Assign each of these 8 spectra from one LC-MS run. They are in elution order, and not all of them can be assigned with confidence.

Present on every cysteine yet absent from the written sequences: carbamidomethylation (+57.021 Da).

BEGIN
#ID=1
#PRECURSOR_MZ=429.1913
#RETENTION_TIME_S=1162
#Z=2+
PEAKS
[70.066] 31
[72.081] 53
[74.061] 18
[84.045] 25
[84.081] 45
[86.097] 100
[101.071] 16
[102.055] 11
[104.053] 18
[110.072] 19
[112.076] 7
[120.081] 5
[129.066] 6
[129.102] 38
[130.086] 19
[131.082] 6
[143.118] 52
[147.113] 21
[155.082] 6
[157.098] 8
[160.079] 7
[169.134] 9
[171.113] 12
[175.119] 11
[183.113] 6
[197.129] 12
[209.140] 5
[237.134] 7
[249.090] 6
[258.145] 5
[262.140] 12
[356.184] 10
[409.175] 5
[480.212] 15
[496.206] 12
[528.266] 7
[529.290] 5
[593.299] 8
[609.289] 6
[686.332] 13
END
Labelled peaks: none
ID: no peptide assigned

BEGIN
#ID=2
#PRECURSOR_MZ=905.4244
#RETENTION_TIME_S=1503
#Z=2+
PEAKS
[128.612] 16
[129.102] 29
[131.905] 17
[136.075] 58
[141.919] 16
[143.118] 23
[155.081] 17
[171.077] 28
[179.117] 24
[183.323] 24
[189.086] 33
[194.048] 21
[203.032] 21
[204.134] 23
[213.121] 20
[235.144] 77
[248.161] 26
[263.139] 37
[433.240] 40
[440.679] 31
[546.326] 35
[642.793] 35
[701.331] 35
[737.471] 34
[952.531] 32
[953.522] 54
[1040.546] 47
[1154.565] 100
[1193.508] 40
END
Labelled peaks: none
ID: no reliable match

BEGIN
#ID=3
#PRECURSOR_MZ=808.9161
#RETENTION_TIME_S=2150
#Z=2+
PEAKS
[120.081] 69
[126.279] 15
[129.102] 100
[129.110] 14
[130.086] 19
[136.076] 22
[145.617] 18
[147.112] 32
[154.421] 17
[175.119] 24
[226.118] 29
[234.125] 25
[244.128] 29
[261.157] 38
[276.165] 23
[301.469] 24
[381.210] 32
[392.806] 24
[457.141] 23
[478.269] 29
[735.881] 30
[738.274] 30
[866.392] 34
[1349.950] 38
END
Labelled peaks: none
ID: no reliable match

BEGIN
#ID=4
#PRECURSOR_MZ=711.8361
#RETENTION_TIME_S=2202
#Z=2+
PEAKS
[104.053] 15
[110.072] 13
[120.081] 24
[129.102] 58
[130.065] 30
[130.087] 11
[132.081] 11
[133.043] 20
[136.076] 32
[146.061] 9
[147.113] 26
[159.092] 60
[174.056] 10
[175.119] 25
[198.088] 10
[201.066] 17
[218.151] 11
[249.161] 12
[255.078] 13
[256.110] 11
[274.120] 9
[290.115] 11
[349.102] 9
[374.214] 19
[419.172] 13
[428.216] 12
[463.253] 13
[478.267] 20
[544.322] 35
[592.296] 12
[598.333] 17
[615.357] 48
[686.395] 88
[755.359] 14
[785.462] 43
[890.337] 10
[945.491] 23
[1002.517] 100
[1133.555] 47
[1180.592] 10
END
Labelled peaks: none
ID: unassigned

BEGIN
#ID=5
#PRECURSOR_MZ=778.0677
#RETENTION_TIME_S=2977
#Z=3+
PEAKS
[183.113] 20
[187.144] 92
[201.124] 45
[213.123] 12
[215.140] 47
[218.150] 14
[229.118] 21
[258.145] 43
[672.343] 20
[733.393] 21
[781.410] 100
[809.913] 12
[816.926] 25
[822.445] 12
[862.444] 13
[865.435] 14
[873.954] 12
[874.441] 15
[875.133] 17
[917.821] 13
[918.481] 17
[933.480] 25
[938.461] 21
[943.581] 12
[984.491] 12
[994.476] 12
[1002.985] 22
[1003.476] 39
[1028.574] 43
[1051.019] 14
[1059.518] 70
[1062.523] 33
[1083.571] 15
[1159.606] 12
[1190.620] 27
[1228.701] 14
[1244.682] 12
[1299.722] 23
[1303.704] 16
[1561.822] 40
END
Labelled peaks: 187.14: a2, 215.14: b2, 258.15: internal KE, 809.91: y14^2, 862.44: y7, 933.48: y8, 938.46: y16^2, 994.48: y17-NH3^2, 1002.99: y17^2, 1051.02: y18-NH3^2, 1059.52: y18^2, 1062.52: y9, 1190.62: y10, 1303.70: y11
ID: TILEEQGEEIKEAESNIFPR
Confidence: 0.90
Elemental formula: C101H162N26O37
Calculated monoisotopic mass: 2331.1594 Da
Order not fixed by the main ion series: T1-I2, E5-Q6, G7-E9, E14-R20

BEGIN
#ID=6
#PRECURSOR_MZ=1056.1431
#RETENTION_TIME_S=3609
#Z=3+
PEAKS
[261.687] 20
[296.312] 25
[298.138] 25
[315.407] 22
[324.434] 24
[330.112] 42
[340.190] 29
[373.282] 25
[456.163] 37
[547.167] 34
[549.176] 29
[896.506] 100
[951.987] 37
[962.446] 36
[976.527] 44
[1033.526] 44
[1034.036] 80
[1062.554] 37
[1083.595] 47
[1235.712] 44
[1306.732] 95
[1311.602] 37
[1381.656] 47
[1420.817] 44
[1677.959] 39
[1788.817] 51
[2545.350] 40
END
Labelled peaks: 373.28: y3, 896.51: y16^2, 976.53: y17^2, 1033.53: y18^2, 1034.04: y18^2 isotope, 1235.71: y10, 1306.73: y11
ID: CVSCGMCM[Oxidation]VNCPFGAIADKSQIYQLIK
Confidence: 0.35
Could also be: CVSCGM[Oxidation]CMVNCPFGAIADKSQIYQLIK (prob. 0.25); none of these (prob. 0.40)

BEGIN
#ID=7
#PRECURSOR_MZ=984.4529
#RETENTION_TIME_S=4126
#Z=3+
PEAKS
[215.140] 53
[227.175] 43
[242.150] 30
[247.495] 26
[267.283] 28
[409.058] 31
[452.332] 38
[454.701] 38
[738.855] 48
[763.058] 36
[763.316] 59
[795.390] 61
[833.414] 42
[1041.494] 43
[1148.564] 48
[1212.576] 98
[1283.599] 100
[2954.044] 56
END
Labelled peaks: 242.15: internal AGL, 795.39: y7, 1041.49: y9, 1148.56: y11-CH4SO, 1212.58: y11, 1283.60: y12
ID: ADM[Oxidation]TAGLSLGEYCALVAGNVM[Oxidation]SFEDAVK
Confidence: 0.60
Could also be: none of these (prob. 0.40)

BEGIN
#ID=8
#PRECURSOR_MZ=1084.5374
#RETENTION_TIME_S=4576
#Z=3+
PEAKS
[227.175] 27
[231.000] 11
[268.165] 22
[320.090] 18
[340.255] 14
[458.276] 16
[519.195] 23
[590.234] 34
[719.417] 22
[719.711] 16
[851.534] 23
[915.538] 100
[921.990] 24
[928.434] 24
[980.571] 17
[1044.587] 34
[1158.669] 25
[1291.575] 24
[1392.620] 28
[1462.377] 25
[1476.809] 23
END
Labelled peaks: 268.17: internal PLG, 458.28: y9^2, 719.42: y7, 915.54: y9, 921.99: y18^2, 1044.59: y10, 1291.58: b11-NH3, 1392.62: b12-NH3
ID: CFIDAIEKDTDTPLGVM[Oxidation]DGLEPVLM[Oxidation]GLAAK
Confidence: 0.60
Could also be: none of these (prob. 0.40)

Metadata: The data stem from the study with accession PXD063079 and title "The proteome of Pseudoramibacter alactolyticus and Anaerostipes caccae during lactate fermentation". Species listed for the study: Anaerostipes caccae and Pseudoramibacter alactolyticus. Experimental condition: material: cells; time: mid-exponential phase. The peptides result from digestion with trypsin. Acquisition details: instrument Q Exactive, fragmentation HCD.